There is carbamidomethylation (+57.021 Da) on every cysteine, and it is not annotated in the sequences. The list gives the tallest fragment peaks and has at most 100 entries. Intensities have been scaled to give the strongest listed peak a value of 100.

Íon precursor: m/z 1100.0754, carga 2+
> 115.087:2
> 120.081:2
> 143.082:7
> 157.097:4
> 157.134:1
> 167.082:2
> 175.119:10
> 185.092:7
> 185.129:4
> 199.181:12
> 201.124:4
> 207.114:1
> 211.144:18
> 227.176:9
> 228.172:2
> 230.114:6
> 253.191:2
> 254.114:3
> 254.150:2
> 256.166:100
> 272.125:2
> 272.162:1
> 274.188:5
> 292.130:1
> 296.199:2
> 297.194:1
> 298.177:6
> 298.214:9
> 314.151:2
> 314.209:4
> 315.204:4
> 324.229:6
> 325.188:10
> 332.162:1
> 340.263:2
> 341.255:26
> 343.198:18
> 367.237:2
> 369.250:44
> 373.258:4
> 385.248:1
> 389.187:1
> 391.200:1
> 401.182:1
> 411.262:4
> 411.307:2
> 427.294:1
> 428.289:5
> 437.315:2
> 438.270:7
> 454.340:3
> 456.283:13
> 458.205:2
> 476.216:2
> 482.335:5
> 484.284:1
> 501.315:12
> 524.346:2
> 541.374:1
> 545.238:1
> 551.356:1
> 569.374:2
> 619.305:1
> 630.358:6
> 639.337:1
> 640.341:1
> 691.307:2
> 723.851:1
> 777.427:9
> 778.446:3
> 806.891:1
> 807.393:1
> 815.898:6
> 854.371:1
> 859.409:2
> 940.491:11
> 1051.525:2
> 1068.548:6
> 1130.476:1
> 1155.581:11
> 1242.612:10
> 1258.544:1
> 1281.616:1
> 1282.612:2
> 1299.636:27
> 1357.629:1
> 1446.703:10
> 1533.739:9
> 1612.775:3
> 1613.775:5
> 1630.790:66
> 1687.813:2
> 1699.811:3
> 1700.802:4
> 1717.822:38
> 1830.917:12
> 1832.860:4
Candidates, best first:
1. AALIISPSFGSSQYFEQVVR (0.99)
Modifications: none | Intensity explained: 81% | Cleavages seen: 18 of 19 | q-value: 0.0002 | Protein: Iron-containing alcohol dehydrogenase family protein RfbM (VC_0250, Q9KVA0) | Position in protein: 35-54 | Taxon: Vibrio cholerae | Residues the ladder does not order: none
Annotated peaks: b3 = 256.166 | y14 = 1630.790 | b4 = 369.250 | y15 = 1717.822 | y11 = 1299.636 | a4 = 341.255 | y16 = 1830.917 | y4 = 501.315 | internal LI-CO = 199.181 | y7 = 940.491 | y9 = 1155.581 | y12 = 1446.703 | y10 = 1242.612 | y1 = 175.119 | y6 = 777.427 | internal ALI = 298.214 | internal LI = 227.176 | y13 = 1533.739 | internal SP = 185.092 | b2 = 143.082 | y5 = 630.358 | y8 = 1068.548 | y14^2+ = 815.898 | internal ISP = 298.177 | y2 = 274.188 | b5 = 482.335 | y14-NH3 = 1613.775 | internal IS = 201.124 | internal IIS = 314.209 | internal AL = 185.129 | internal IISP = 411.262 | internal SP-CO = 157.097 | y3 = 373.258 | y15-NH3 = 1700.802 | y14-H2O = 1612.775 | a5 = 454.340 | y15-H2O = 1699.811 | internal SPS-H2O = 254.114 | a2 = 115.087 | internal PSF-H2O = 314.151 | imm(F) = 120.081 | internal PSFGS = 476.216 | y15^2+ = 859.409 | internal IIS-H2O = 296.199 | a3 = 228.172 | internal SPS = 272.125 | y8-NH3 = 1051.525 | internal SP-H2O = 167.082 | internal LII = 340.263 | y11-NH3 = 1282.612 | internal AL-CO = 157.134 | y14-NH3^2+ = 807.393 | b6-H2O = 551.356 | y11-H2O = 1281.616 | internal PSF = 332.162 | internal QY = 292.130 | y14-H2O^2+ = 806.891 | y4-NH3 = 484.284 | y12^2+ = 723.851 | internal LIIS = 427.294

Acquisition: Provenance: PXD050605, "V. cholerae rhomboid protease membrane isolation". The biological source of the sample is Vibrio cholerae O1 biovar El Tor str. N16961. Sample conditions: strain: N16961; material: membrane fraction; fraction: gel band 10. The peptides result from digestion with trypsin. Note that the instrument was Orbitrap Fusion Lumos.